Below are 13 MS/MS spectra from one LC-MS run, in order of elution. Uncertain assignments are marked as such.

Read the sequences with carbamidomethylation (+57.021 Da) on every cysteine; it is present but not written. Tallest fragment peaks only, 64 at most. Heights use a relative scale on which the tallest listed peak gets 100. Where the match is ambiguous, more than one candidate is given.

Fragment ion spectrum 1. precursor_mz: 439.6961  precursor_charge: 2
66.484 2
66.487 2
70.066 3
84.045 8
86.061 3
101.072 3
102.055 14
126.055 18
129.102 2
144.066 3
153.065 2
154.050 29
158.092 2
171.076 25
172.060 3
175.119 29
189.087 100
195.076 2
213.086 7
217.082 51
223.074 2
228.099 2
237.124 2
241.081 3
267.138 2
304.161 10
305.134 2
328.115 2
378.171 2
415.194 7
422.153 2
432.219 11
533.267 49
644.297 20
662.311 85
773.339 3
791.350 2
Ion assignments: 175.119 [y1], 304.161 [y2], 432.219 [y3], 533.267 [y4], 267.138 [y4^2], 662.311 [y5], 791.350 [y6], 217.082 [b2], 158.092 [y1-NH3], 415.194 [y3-NH3], 644.297 [y5-H2O], 773.339 [y6-H2O], 328.115 [b3-H2O], 189.087 [a2], 84.045 [E-H2O immonium], 101.072 [Q immonium], 102.055 [E immonium]
Leading candidate: SEETQER
Chance of being right: 0.99

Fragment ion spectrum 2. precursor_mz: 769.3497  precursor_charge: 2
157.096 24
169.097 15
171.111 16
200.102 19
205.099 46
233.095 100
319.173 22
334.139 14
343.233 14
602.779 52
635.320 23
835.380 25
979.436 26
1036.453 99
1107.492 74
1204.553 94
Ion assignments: 319.173 [y3], 835.380 [y9], 979.436 [y11], 1036.453 [y12], 1107.492 [y13], 1204.553 [y14], 602.779 [y14^2], 233.095 [b2], 334.139 [b3], 205.099 [a2], 169.097 [internal-PA], 171.111 [internal-GL]
Leading candidate: TMTPAGGSGSGLSDSGR
Chance of being right: 0.90

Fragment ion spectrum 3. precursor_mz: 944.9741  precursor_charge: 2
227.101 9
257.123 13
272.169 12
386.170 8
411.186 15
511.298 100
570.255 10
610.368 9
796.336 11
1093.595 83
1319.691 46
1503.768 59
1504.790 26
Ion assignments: 272.169 [y2], 511.298 [y5], 610.368 [y6], 1093.595 [y11], 1319.691 [y13], 1503.768 [y15], 257.123 [b3], 386.170 [b4], 570.255 [b6], 796.336 [b8], 227.101 [internal-EP], 411.186 [internal-EPSP]
Leading candidate: AGQEPSPEPGTEVVPAAPR
Chance of being right: 0.90

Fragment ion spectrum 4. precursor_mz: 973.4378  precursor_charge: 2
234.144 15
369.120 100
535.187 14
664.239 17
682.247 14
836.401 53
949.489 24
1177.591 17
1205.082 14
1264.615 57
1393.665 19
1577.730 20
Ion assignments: 234.144 [y2], 836.401 [y7], 949.489 [y8], 1177.591 [y10], 1264.615 [y11], 1393.665 [y12], 1577.730 [y14], 369.120 [b3], 682.247 [b6], 535.187 [b5-H2O], 664.239 [b6-H2O]
Leading candidate: [-17.0265]-QPCPSESDIITEEDKSK
Chance of being right: 0.90

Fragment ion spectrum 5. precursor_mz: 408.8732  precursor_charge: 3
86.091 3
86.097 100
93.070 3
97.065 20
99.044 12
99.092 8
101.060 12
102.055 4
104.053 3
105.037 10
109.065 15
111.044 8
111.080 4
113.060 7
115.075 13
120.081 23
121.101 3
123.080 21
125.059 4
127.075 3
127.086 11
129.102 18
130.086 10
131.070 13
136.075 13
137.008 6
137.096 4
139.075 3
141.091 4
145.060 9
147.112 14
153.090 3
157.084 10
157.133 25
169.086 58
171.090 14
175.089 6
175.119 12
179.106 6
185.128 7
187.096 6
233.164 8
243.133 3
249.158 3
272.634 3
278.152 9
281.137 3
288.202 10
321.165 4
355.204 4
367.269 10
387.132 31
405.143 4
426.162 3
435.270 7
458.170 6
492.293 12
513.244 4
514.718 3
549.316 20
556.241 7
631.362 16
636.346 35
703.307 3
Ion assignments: 175.119 [y1], 288.202 [y2], 435.270 [y3], 492.293 [y4], 549.316 [y5], 636.346 [y6], 405.143 [b3], 387.132 [b3-H2O], 458.170 [b4-H2O], 102.055 [a1], 86.097 [L/I immonium], 104.053 [M immonium], 120.081 [F immonium]
Leading candidate: EQM[+15.9949]AISGGFIR
Chance of being right: 0.99

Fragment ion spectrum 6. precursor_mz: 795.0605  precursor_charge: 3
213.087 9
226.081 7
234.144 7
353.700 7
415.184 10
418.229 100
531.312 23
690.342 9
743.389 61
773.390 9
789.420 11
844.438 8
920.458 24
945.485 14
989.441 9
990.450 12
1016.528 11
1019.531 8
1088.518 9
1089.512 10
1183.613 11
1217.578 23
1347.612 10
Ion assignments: 234.144 [y2], 418.229 [y4], 531.312 [y5], 743.389 [y7], 844.438 [y8], 945.485 [y9], 1016.528 [y10], 773.390 [b7], 920.458 [b8], 1019.531 [b9], 1347.612 [y14-NH3], 1089.512 [b10-NH3], 213.087 [internal-PD], 415.184 [internal-PTTD]
Leading candidate: MVKPTTDFVSSSSATTPDIPSSK
Chance of being right: 0.90

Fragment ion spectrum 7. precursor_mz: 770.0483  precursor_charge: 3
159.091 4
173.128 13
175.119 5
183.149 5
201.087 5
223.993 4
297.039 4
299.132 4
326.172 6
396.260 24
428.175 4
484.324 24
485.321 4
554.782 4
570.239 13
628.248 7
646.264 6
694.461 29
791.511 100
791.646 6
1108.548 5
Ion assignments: 175.119 [y1], 484.324 [y4], 694.461 [y6], 791.511 [y7], 396.260 [y7^2], 646.264 [b7], 299.132 [b4-H2O], 428.175 [b5-H2O], 201.087 [internal-AE], 326.172 [internal-EPV], 570.239 [internal-PVEED]
Leading candidate: SGTAEAEPVEEDSSQPPLPLVR
Chance of being right: 0.60

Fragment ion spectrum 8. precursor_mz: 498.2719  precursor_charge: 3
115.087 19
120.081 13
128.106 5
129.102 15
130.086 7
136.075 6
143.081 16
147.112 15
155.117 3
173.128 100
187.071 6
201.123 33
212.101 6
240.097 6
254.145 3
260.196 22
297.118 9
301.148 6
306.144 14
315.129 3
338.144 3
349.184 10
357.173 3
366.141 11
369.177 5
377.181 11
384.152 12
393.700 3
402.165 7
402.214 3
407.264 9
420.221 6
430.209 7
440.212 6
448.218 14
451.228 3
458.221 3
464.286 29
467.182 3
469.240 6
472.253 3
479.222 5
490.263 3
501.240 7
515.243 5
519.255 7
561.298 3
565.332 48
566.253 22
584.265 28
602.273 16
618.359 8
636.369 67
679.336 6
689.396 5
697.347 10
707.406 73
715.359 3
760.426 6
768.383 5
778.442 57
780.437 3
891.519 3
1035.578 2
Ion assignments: 147.112 [y1], 260.196 [y2], 407.264 [y3], 464.286 [y4], 565.332 [y5], 636.369 [y6], 707.406 [y7], 778.442 [y8], 891.519 [y9], 1035.578 [y11], 201.123 [b2], 458.221 [b5], 515.243 [b6], 602.273 [b7], 715.359 [b8], 129.102 [y1-H2O], 130.086 [y1-NH3], 618.359 [y6-H2O], 689.396 [y7-H2O], 760.426 [y8-H2O], 369.177 [b4-H2O], 440.212 [b5-H2O], 584.265 [b7-H2O], 697.347 [b8-H2O], 768.383 [b9-H2O], 173.128 [a2], 115.087 [internal-AA-CO], 143.081 [internal-AA], 187.071 [internal-EG], 301.148 [internal-AATG], 306.144 [internal-TGF], 315.129 [internal-EGAG], 357.173 [internal-VEGA], 377.181 [internal-ATGF], 120.081 [F immonium]
Leading candidate: TVEGAGSIAAATGFIK
Chance of being right: 0.99

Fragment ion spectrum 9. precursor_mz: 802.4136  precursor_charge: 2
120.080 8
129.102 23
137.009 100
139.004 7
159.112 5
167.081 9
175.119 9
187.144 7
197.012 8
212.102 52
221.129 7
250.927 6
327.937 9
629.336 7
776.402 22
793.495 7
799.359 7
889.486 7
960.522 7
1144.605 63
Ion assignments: 175.119 [y1], 629.336 [y6], 776.402 [y7], 889.486 [y8], 960.522 [y9], 1144.605 [y11], 221.129 [a2], 120.080 [F immonium]
Leading candidate: FTPNPSAIFQASAPR
Chance of being right: 0.90

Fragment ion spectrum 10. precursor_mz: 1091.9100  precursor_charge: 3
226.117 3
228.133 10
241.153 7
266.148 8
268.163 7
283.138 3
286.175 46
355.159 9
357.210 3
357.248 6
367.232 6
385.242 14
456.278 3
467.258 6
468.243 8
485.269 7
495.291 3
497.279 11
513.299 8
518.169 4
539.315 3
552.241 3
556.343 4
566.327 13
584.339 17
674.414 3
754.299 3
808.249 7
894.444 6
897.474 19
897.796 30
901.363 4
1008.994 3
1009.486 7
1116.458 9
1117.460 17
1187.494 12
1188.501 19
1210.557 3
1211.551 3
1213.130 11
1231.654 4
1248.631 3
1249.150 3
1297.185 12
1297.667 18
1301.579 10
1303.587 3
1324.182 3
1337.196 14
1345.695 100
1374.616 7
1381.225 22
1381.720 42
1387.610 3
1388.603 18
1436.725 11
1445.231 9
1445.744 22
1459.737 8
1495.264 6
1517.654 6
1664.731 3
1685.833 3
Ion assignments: 497.279 [y5], 1459.737 [y14], 1685.833 [y16], 1008.994 [y19^2], 1213.130 [y23^2], 1248.631 [y24^2], 1297.185 [y25^2], 1345.695 [y26^2], 1381.225 [y27^2], 1445.231 [y28^2], 286.175 [b3], 385.242 [b4], 513.299 [b5], 584.339 [b6], 1337.196 [y26-NH3^2], 1436.725 [y28-NH3^2], 268.163 [b3-H2O], 367.232 [b4-H2O], 495.291 [b5-H2O], 566.327 [b6-H2O], 357.248 [a4], 556.343 [a6], 226.117 [internal-PGA], 228.133 [internal-VQ], 266.148 [internal-APP], 1381.720 [y27^2 M+1], 1445.744 [y28^2 M+1]
Leading candidate: TALVQAPPAPVIVTETPEPAMTSGVYRPPGAR
Chance of being right: 0.90
Likely co-fragmented peptide: SGEEDFESLASQFSDCSSAK (2+, m/z 1090.95): 518.169 [b5], 552.241 [y5], 754.299 [y7], 901.363 [y8], 1116.458 [y10], 1187.494 [y11], 1387.610 [y13]

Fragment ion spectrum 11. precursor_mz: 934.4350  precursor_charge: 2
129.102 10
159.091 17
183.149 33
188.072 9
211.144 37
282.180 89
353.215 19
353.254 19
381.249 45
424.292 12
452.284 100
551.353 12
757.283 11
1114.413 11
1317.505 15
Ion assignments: 1317.505 [y11], 381.249 [b4], 452.284 [b5], 551.353 [b6], 353.254 [a4], 424.292 [a5], 183.149 [internal-PL-CO], 211.144 [internal-PL], 282.180 [internal-PLA], 159.091 [W immonium]
Leading candidate: AVPLAVPADDGWDNQNW
Chance of being right: 0.60

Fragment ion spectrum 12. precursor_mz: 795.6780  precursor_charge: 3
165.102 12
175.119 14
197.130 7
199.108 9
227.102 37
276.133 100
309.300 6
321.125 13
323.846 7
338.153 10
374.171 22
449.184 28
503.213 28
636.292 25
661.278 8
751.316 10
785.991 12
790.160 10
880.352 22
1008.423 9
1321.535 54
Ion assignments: 175.119 [y1], 636.292 [y6], 751.316 [y7], 880.352 [y8], 1008.423 [y9], 1321.535 [y12], 661.278 [y12^2], 321.125 [b2], 449.184 [b3], 199.108 [internal-PE-CO], 227.102 [internal-PE], 276.133 [internal-FQ], 374.171 [internal-PEF], 503.213 [internal-PEFE]
Leading candidate: [+42.0106]-MFQIPEFEPSEQEDSSSAER
Chance of being right: 0.90

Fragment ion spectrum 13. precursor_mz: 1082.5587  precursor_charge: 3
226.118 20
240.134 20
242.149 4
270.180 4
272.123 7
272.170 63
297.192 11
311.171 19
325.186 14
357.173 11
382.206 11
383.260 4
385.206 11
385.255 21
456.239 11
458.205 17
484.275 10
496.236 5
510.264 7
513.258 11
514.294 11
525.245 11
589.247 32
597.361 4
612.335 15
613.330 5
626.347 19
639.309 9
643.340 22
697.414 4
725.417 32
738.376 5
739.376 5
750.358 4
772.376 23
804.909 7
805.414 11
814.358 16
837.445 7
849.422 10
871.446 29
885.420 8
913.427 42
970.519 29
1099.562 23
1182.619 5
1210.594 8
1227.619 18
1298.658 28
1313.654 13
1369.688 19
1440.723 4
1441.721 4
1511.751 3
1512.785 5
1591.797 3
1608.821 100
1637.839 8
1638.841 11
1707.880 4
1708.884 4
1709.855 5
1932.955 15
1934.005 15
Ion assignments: 272.170 [y2], 385.255 [y3], 514.294 [y4], 643.340 [y5], 772.376 [y6], 871.446 [y7], 970.519 [y8], 1099.562 [y9], 1227.619 [y10], 1298.658 [y11], 1369.688 [y12], 1440.723 [y13], 1511.751 [y14], 1608.821 [y15], 804.909 [y15^2], 1707.880 [y16], 242.149 [b2], 357.173 [b3], 456.239 [b4], 513.258 [b5], 626.347 [b6], 725.417 [b7], 1182.619 [b12], 1313.654 [b13], 1637.839 [b17], 1210.594 [y10-NH3], 1591.797 [y15-NH3], 496.236 [b5-NH3], 226.118 [internal-PGA], 240.134 [internal-PAA], 270.180 [internal-VGL], 272.123 [internal-DVG], 311.171 [internal-PAAA], 325.186 [internal-PGAV], 382.206 [internal-PAAAA], 385.206 [internal-DVGL], 458.205 [internal-PM[+15.9949]GGV], 510.264 [internal-PAAAAQ], 589.247 [internal-PM[+15.9949]GGVM], 805.414 [y15^2 M+1], 1441.721 [y13 M+1], 1638.841 [b17 M+1], 1708.884 [y16 M+1]
Leading candidate: IQDVGLVPM[+15.9949]GGVMPGAVPAAAAQEVVEEEIPR
Chance of being right: 0.90
Competing matches: IQDVGLVPMGGVM[+15.9949]PGAVPAAAAQEVVEEEIPR - 0.05

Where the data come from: Species in the dataset: Macaca mulatta and Rattus norvegicus. The sample: material: dorsolateral prefrontal cortex; time: 7 years of age; age group: young; extract: heat-stable fraction, total lysate (unenriched). The proteins were cleaved with trypsin. Acquired on Q Exactive.